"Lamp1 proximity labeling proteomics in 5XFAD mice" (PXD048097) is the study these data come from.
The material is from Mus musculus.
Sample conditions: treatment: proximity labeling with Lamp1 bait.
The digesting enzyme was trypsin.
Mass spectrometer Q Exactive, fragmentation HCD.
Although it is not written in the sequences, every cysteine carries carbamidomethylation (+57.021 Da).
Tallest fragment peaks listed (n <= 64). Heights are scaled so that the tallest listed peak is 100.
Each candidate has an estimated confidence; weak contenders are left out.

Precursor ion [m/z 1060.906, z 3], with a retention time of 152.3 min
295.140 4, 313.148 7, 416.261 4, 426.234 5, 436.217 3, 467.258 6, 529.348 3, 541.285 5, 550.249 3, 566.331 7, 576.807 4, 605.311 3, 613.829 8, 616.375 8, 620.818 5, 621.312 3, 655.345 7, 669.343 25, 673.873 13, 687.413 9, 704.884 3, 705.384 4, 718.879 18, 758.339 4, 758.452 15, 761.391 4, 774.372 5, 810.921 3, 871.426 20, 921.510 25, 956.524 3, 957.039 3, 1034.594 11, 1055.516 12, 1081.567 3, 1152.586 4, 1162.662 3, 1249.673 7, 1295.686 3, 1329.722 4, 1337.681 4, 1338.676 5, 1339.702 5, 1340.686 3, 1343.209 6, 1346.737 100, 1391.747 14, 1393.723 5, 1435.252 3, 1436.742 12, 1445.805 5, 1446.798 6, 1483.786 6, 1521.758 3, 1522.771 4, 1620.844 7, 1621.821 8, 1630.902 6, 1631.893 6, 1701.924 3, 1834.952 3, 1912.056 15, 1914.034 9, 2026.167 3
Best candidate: TLPSPPPEEAHLPLAGQVPSQLYAASLLQR
Confidence: 0.99
Mods: none
Molecular formula: C144H230N38O43
Calculated mass: 3179.6979 Da
Bonds covered: 18 of 29
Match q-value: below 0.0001
Protein: Protein bassoon (Bsn, O88737)
Residues: 2905-2934
Protein's organism: Mus musculus
Observed mass: 3179.696 Da
Fragment ions:
295.140 → internal PSQ-H2O
313.148 → internal PSQ
416.261 → y3
426.234 → internal PSQL
467.258 → internal PLAGQ
529.348 → y4
550.249 → internal PPPEE
566.331 → internal PLAGQV
616.375 → y5
673.873 → y12++
687.413 → y6
758.452 → y7
921.510 → y8
956.524 → y18++
1034.594 → y9
1162.662 → y10
1249.673 → y11
1329.722 → y12-NH3
1343.209 → y25++
1346.737 → y12
1391.747 → y26++
1435.252 → y27++
1445.805 → y13
1446.798 → y13 13C
1483.786 → y28++
1630.902 → y15
1631.893 → y15 13C
1701.924 → y16
1834.952 → b18
1912.056 → y18